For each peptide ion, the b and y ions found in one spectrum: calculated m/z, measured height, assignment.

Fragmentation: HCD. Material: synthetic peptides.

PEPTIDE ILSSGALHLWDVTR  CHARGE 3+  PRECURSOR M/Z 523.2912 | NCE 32
175.1190 8 y1
227.1754 24 b2
276.1666 3 y2
314.2074 2 b3
375.2350 20 y3
463.7458 26 y7^2
490.2620 10 y4
520.2878 5 y8^2
529.2980 2 b6
555.8063 4 y9^2
584.3171 16 y10^2
627.8331 21 y11^2
671.3491 100 y12^2
676.3413 42 y5
727.8912 32 y13^2
779.4410 2 b8
789.4254 34 y6
926.4843 35 y7
1039.5684 9 y8
1110.6055 2 y9
1167.6270 2 y10
1254.6589 1 y11

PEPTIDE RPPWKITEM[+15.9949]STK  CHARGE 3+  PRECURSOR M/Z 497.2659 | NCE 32
147.1128 23 y1
248.1605 7 y2
254.1611 34 b2
269.1502 3 b4^2
333.1977 8 b5^2
335.1925 12 y3
351.2139 8 b3
356.6627 4 y6^2
389.7398 44 b6^2
413.2048 5 y7^2
440.2636 5 b7^2
477.2522 6 y8^2
482.2279 13 y4
504.7849 5 b8^2
537.2932 100 b4
578.3026 2 b9^2
611.2705 19 y5
618.8183 4 y10^2
621.8186 2 b10^2
665.3882 80 b5
667.3447 7 y11^2
672.3425 3 b11^2
712.3182 87 y6
778.4722 4 b6
825.4022 34 y7
953.4972 5 y8

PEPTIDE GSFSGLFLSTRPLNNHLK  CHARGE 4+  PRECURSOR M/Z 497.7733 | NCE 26
145.0608 8 b2
147.1128 5 y1
260.1969 2 y2
292.1292 4 b3
379.1612 3 b4
393.8913 5 y10^3
431.5860 4 y11^3
436.1827 2 b5
480.6088 6 y12^3
518.3035 5 y13^3
537.3106 2 y14^3
546.8173 9 y9^2
549.2667 3 b6
566.3213 3 y15^3
590.3333 100 y10^2
615.3441 4 y16^3
646.8753 70 y11^2
696.3351 2 b7
720.4095 68 y12^2
776.9515 5 y13^2
805.4623 20 y14^2
835.4785 3 y7
848.9783 10 y15^2

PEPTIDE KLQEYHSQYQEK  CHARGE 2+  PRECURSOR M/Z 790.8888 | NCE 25
147.1128 6 y1
242.1863 4 b2
276.1554 11 y2
370.2449 8 b3
404.2140 7 y3
499.2875 10 b4
567.2773 12 y4
653.3148 10 b10^2
662.3508 11 b5
670.2993 28 y10^2
695.3359 5 y5
717.8361 29 b11^2
726.8413 46 y11^2
782.3679 100 y6
799.4097 16 b6
886.4418 3 b7
919.4268 18 y7
1014.5003 8 b8
1082.4901 14 y8
1177.5636 8 b9
1211.5327 11 y9
1305.6222 10 b10
1339.5913 6 y10
1434.6648 3 b11
1452.6754 6 y11

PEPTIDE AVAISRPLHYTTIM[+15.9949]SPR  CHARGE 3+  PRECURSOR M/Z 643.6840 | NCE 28
171.1128 24 b2
175.1190 5 y1
242.1499 14 b3
359.2037 2 y3
473.2851 20 b9^2
506.2391 3 y4
554.8167 8 b10^2
561.2740 5 y9^2
605.3406 7 b11^2
619.3232 5 y5
666.3425 2 y11^2
720.3709 10 y6
785.9241 2 b14^2
787.9090 25 y13^2
808.5040 10 b8
821.4186 17 y7
844.4510 25 y14^2
879.9696 100 y15^2
929.5038 3 y16^2
945.5629 8 b9
984.4819 12 y8

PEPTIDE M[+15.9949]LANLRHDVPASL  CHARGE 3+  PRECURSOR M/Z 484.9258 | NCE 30
110.0706 3 immonium H
132.1019 64 y1
219.1339 54 y2
261.1267 13 b2
290.1711 2 y3
332.1638 6 b3
387.2238 13 y4
426.7291 4 b7^2
484.2426 100 b8^2
533.7767 94 b9^2
559.2908 2 b5
582.3032 25 b10^2
596.8253 2 y11^2
617.8217 28 b11^2
661.3377 11 b12^2
715.3920 3 b6
852.4509 2 b7
967.4778 12 b8
1066.5463 24 b9

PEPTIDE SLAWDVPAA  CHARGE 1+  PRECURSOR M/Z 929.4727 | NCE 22
258.1448 21 y3
272.1605 2 b3
357.2133 7 y4
458.2398 4 b4
573.2667 17 b5
658.3195 4 y6
672.3351 100 b6
729.3566 2 y7
769.3879 3 b7
840.4250 6 b8

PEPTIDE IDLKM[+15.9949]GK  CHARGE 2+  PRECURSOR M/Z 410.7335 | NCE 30
147.1128 100 y1
204.1343 19 y2
229.1183 25 b2
240.1360 17 y4^2
296.6780 44 y5^2
351.1697 35 y3
354.1915 33 y6^2
479.2646 29 y4
592.3487 37 y5
707.3756 65 y6

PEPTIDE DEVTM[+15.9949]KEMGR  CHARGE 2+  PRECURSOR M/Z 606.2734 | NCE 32
175.1190 8 y1
232.1404 11 y2
245.0768 100 b2
344.1452 19 b3
363.1809 17 y3
384.1806 8 y6^2
434.7044 39 y7^2
445.1929 14 b4
484.2386 36 y8^2
492.2235 25 y4
548.7599 14 y9^2
620.3185 36 y5
767.3539 19 y6
868.4016 50 y7
967.4700 8 y8

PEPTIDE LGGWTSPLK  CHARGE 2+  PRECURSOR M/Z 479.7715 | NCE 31
147.1128 6 y1
171.1128 22 b2
228.1343 7 b3
260.1969 2 y2
357.2496 25 y3
366.2080 2 y6^2
414.2136 2 b4
444.2816 13 y4
545.3293 29 y5
699.3461 1 b7
731.4086 10 y6
788.4301 41 y7
845.4516 100 y8

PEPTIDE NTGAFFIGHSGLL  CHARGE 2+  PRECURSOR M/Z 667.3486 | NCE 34
132.1019 10 y1
216.0979 100 b2
245.1860 7 y2
273.1194 45 b3
344.1565 27 b4
389.2395 3 y4
491.2249 4 b5
526.2984 28 y5
583.3198 49 y6
696.4039 27 y7
843.4723 29 y8
990.5407 21 y9
1032.4897 1 b10
1061.5779 6 y10
1089.5112 3 b11
1118.5994 20 y11
1202.5953 2 b12
1219.6470 2 y12